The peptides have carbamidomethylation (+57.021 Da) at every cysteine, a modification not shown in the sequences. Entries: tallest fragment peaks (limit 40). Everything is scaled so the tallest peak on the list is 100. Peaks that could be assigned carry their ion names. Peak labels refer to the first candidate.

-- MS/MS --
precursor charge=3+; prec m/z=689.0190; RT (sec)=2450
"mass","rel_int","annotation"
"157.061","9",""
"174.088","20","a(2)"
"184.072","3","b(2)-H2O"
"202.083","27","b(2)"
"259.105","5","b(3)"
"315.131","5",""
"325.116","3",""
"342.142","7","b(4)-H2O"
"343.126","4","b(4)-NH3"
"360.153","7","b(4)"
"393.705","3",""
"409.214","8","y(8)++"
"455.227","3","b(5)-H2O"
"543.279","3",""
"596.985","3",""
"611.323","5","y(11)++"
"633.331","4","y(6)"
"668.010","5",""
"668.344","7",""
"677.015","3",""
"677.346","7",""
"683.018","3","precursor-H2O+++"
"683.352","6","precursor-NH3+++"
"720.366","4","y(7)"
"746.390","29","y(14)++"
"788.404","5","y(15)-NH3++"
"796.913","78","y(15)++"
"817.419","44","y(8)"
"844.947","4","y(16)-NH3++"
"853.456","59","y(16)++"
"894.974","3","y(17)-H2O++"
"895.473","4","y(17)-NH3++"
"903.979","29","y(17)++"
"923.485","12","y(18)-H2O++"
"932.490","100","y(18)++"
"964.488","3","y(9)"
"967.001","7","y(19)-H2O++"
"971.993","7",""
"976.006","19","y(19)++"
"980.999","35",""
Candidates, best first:
1) NSGTLTNGVRTFPSVRQSSG [99%]
Modified residues: none | Monoisotopic mass: 2064.0348 Da | Mass error: +0.2 ppm | Backbone bonds with an ion: 11 of 19 | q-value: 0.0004 | Observed mass: 2064.035 Da | Peptide ends: one end was not made by the enzyme

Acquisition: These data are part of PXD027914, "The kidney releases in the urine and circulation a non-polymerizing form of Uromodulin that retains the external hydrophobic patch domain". Sample origin: Homo sapiens. Conditions of this sample: method: Orbitrap Fusion Lumos, chymotrypsin digest, EThcD. Digest: chymotrypsin. The fragmentation method was HCD.